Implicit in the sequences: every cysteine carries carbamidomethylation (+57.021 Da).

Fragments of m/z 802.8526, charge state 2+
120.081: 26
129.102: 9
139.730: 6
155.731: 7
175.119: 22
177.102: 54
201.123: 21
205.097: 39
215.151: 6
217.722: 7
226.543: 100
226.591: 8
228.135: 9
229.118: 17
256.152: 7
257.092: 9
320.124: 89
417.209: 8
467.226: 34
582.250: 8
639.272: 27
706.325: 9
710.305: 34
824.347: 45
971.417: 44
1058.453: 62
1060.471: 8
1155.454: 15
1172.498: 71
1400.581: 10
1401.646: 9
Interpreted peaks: 175.119 y1+ +R, 467.226 y3+ +YE, 582.250 y4+ +D, 639.272 y5+ +G, 710.305 y6+ +A, 824.347 y7+ +N, 971.417 y8+ +F, 1058.453 y9+ +S, 1172.498 y10+ +N, 1400.581 y12+ +DL, 205.097 b2+ +GF, 320.124 b3+ +D, 1155.454 y10-NH3+, 177.102 a2+, 201.123 internal-DL-CO, 228.135 internal-LN, 229.118 internal-DL, 120.081 immonium F
Ranked matches:
1. GFDLNSFNAGDYER (99%)
Precursor mass error: +0.2 ppm
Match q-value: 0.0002
Observed mass: 1603.691 Da
Order not fixed by the main ion series: G1-F2, Y12-E13

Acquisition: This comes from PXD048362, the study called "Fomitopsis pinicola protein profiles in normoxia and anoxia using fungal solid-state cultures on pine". Derived from Fomitopsis pinicola. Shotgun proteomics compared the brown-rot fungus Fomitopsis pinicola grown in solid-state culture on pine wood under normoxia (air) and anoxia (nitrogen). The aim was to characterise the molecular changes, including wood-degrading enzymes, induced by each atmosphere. Protease used: trypsin. Acquired on Orbitrap Exploris 480.